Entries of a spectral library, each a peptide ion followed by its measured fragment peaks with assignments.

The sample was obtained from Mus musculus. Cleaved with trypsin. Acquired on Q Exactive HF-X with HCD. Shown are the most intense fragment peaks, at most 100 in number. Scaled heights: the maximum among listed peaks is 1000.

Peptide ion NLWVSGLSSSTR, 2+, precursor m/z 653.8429
(101.071, 24)
(102.055, 93)
(110.072, 75)
(120.081, 98)
(126.054, 28)
(129.103, 201)
(130.065, 43)
(130.087, 40)
(136.076, 206)
(141.102, 30)
(143.118, 61) int. GL-CO
(147.113, 106)
(155.117, 45)
(159.092, 638) imm. W
(169.097, 24) int. VS-H2O
(171.077, 63) int. ST-H2O
(171.113, 43) int. GL
(173.129, 67) int. LS-CO
(175.119, 121) y1
(183.113, 94) int. LS-H2O
(187.107, 73) int. VS
(189.087, 100) int. ST
(199.072, 166)
(200.140, 636) a2
(201.122, 78) int. LS
(207.112, 33)
(215.138, 27)
(217.082, 136)
(223.109, 40)
(226.155, 105)
(228.135, 302) b2
(229.118, 117)
(235.107, 35)
(241.133, 30)
(243.133, 32)
(244.166, 1000)
(251.102, 34)
(258.161, 131) int. WV-CO
(266.151, 68)
(284.159, 34)
(286.156, 70) int. WV
(293.114, 74)
(294.146, 60)
(303.913, 52)
(303.957, 28)
(312.156, 163)
(316.151, 52)
(359.193, 104)
(369.192, 46)
(373.184, 29)
(381.178, 120)
(392.179, 30)
(397.184, 38) b3-NH3
(399.188, 52)
(414.214, 490) b3
(414.271, 26)
(427.183, 412)
(432.251, 41)
(445.192, 76)
(450.231, 43) y4
(472.278, 100)
(480.242, 24)
(498.257, 86)
(499.235, 23)
(507.207, 36)
(513.283, 65) b4
(516.262, 27)
(521.225, 100)
(526.251, 81)
(531.762, 33) y10-NH3^2+
(537.264, 137) y5
(540.266, 24)
(544.258, 24)
(545.337, 31)
(601.321, 181)
(601.815, 40)
(602.306, 29)
(620.291, 63)
(636.302, 24)
(645.339, 34)
(650.347, 48) y6
(689.307, 30)
(707.369, 240) y7
(735.312, 28)
(764.384, 609)
(776.385, 39) y8-H2O
(794.401, 882) y8
(797.371, 27)
(848.406, 24)
(850.384, 28)
(851.392, 49)
(852.390, 59)
(863.453, 237)
(893.470, 678) y9
(944.494, 34) b9
(960.431, 34)
(978.479, 329)
(1079.549, 444) y10
(1091.563, 102)
(1178.575, 25)
How sure: 99%

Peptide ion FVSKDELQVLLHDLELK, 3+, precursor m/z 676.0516
(101.071, 136) imm. Q
(102.056, 108) imm. E
(104.053, 77)
(110.071, 209) imm. H
(120.081, 1000) imm. F
(129.102, 396) y1-H2O
(130.086, 78) y1-NH3
(136.076, 127)
(143.118, 70)
(147.113, 191) y1
(157.133, 211)
(171.113, 103)
(173.129, 248)
(175.119, 164)
(183.150, 464)
(185.129, 141)
(187.145, 65)
(199.107, 84)
(199.181, 110)
(200.140, 68)
(201.123, 204)
(203.085, 67)
(211.144, 334)
(215.139, 82)
(216.135, 68)
(219.149, 392) a2
(233.165, 115)
(242.150, 83)
(247.143, 159) b2
(249.123, 104)
(251.149, 64)
(260.198, 167) y2
(275.172, 67)
(277.119, 106)
(285.156, 72)
(296.197, 162)
(303.935, 397)
(356.193, 97)
(373.188, 112)
(377.708, 87) y6^2+
(390.199, 72)
(393.249, 68)
(411.263, 99)
(420.213, 75)
(421.730, 107)
(424.255, 65)
(452.253, 114)
(469.279, 92)
(478.272, 87)
(517.794, 69)
(526.797, 993)
(593.996, 87) y15^3+
(607.319, 123)
(608.312, 73)
(617.348, 73) y5
(626.853, 77)
(627.360, 84)
(628.358, 174) b11-NH3^2+
(658.331, 71)
(664.372, 87)
(669.367, 84)
(682.867, 63)
(691.381, 74)
(697.368, 97)
(701.344, 66)
(720.393, 89)
(741.402, 71)
(743.376, 233)
(754.410, 200) y6
(762.911, 120) b13^2+
(765.389, 65)
(767.388, 182)
(768.403, 200)
(777.397, 102)
(780.456, 111)
(782.932, 63) y13^2+
(783.429, 68) y13^2+ iso1
(819.434, 64) b7
(837.124, 76)
(842.449, 275)
(848.457, 179)
(867.486, 193) y7
(874.434, 68)
(875.442, 103) b15-NH3^2+
(880.480, 185)
(881.483, 321) y15-H2O^2+
(883.968, 83) b15^2+
(884.468, 111) b15^2+ iso1
(890.499, 261) y15^2+
(891.480, 71)
(917.485, 62)
(923.477, 72)
(946.501, 90)
(947.487, 80) b8
(955.523, 126)
(961.537, 87)
(980.568, 154) y8
(1052.587, 727)
(1165.630, 176)
(1252.694, 73)
How sure: 90%

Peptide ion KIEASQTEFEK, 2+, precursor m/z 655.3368
(101.072, 23) imm. Q
(101.108, 56) a1
(102.056, 47) imm. E
(112.088, 28)
(113.072, 28)
(120.081, 59) imm. F
(129.103, 1000) y1-H2O
(130.087, 74) y1-NH3
(131.082, 62)
(131.118, 23)
(136.062, 60)
(136.076, 192)
(141.067, 53)
(147.113, 145) y1
(158.093, 25)
(159.077, 82)
(160.043, 26)
(171.150, 98)
(175.072, 41)
(175.119, 365)
(197.165, 126)
(199.144, 123)
(203.068, 38)
(213.124, 42)
(214.192, 26) a2
(216.098, 23)
(217.176, 78)
(223.108, 30)
(224.176, 38) b2-H2O
(225.160, 28) b2-NH3
(240.134, 29)
(242.151, 69)
(242.187, 69) b2
(256.093, 46)
(258.146, 69) y2-H2O
(276.156, 65) y2
(303.947, 35)
(312.229, 25)
(325.224, 22)
(333.670, 272)
(348.121, 44)
(353.220, 35) b3-H2O
(362.203, 99)
(366.131, 24)
(371.234, 26) b3
(389.132, 35)
(423.227, 76) y3
(442.268, 29) b4
(490.265, 54)
(491.740, 53)
(506.751, 28)
(510.233, 51)
(539.769, 23)
(546.230, 27)
(552.270, 27) y4
(557.287, 29)
(597.762, 441)
(603.347, 45)
(629.339, 205)
(646.279, 70)
(646.778, 96)
(646.823, 98) p-NH3^2+
(649.310, 31)
(650.337, 38)
(650.848, 24)
(653.316, 38) y5
(682.335, 25)
(683.346, 25)
(704.397, 132)
(744.369, 67)
(764.337, 54) y6-NH3
(781.365, 34) y6
(795.419, 45)
(796.420, 50)
(835.436, 74)
(868.406, 127) y7
(872.420, 167)
(887.455, 69) b8
(888.438, 22)
(905.427, 22)
(922.465, 76)
(927.397, 97)
(939.440, 163) y8
(983.458, 25)
(996.538, 25)
(1000.488, 86)
(1020.415, 25)
(1034.509, 33) b9
(1037.487, 46)
(1050.474, 48) y9-H2O
(1068.485, 465) y9
(1090.465, 22)
(1109.578, 25)
(1110.577, 50)
(1113.567, 83)
(1135.430, 128)
(1152.519, 49)
(1153.470, 40)
(1163.559, 37) b10
(1181.568, 184) y10
How sure: 99%